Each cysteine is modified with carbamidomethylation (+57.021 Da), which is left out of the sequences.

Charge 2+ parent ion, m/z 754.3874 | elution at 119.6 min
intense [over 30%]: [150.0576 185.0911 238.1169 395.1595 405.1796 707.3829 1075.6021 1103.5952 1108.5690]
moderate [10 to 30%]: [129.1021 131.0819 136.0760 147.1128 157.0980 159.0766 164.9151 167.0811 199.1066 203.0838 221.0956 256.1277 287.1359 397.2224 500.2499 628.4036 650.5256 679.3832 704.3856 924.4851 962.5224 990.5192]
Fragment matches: [(150.06, "y1 +M"), (221.10, "y2 +A"), (405.18, "y4 +PS"), (1108.57, "y10"), (159.08, "b2 +SA"), (287.14, "b3 +Q"), (707.38, "b7"), (990.52, "b9 +PW"), (1103.60, "b10 +L"), (203.08, "y2-H2O"), (500.25, "y5-H2O"), (131.08, "a2"), (962.52, "a9"), (1075.60, "a10"), (157.10, "int(PS-CO)"), (167.08, "int(PS-H2O)"), (185.09, "int(PS)"), (238.12, "int(PSA-H2O)"), (256.13, "int(PSA)"), (397.22, "int(PWL)")]
Leading candidate: SAQLGLHPWLPSAM
How sure: very strong, 99%
Other candidates: none
Modified residues: none | Monoisotopic mass: 1506.7653 Da | Error: -3.4 ppm | Intensity explained: 75% | Organism: Homo sapiens | Measured neutral mass: 1506.760 Da | Peptide ends: one end was not made by the enzyme | Residues the ladder does not order: S1-A2, G5-H7, P8-W9, P11-S12

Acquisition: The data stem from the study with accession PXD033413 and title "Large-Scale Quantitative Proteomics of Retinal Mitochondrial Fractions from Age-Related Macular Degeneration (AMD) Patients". Organism of origin: Homo sapiens. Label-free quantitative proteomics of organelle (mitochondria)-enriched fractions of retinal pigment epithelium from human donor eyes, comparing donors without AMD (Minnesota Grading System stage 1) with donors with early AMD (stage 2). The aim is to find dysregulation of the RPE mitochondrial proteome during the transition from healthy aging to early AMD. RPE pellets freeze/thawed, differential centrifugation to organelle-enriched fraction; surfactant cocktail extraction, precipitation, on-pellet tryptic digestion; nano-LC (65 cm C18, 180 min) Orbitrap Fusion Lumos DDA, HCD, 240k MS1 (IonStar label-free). The sample: material: retinal pigment epithelium, organelle-enriched fraction; clinical group: early AMD (Minnesota Grading System stage 2). Protein digestion was performed with trypsin. MS/MS acquired on Orbitrap Fusion Lumos.